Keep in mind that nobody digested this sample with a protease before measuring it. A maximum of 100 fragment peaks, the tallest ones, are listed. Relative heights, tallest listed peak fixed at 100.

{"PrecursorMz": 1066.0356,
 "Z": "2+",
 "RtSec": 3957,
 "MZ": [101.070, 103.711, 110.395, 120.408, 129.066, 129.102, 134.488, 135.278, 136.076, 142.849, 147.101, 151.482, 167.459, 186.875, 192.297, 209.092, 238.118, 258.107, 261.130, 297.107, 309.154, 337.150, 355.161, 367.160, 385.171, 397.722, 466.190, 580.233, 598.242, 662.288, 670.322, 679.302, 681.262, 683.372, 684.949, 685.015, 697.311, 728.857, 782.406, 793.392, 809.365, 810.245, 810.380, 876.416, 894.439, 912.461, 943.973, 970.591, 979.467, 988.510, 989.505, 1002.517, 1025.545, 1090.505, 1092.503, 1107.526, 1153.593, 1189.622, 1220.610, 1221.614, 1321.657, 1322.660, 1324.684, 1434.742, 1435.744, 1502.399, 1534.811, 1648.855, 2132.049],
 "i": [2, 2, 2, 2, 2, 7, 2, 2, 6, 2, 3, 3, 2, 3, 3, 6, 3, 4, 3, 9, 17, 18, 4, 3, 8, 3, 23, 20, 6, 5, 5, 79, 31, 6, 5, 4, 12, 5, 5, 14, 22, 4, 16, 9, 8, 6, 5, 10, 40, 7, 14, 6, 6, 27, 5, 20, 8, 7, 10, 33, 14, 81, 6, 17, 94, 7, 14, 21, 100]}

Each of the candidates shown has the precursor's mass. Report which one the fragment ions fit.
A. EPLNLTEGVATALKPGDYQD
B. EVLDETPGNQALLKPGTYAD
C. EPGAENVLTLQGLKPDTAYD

Best fit: C
b and y ions matched in the spectrum: 1 for A, 0 for B and 10 for C.

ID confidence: 99%
Marked peaks:
- 297.11: y2
- 809.37: y7
- 979.47: y9
- 1107.53: y10
- 1220.61: y11
- 1321.66: y12
- 1434.74: y13
- 355.16: b4
- 598.24: b6
- 697.31: b7
- 1090.51: y10-17
- 943.97: y18-18^2
- 209.09: b2-18
- 337.15: b4-18
- 466.19: b5-18
- 580.23: b6-18
- 679.30: b7-18
- 258.11: int. GAE
- 385.17: int. PDTA
- 101.07: immonium Q
- 136.08: immonium Y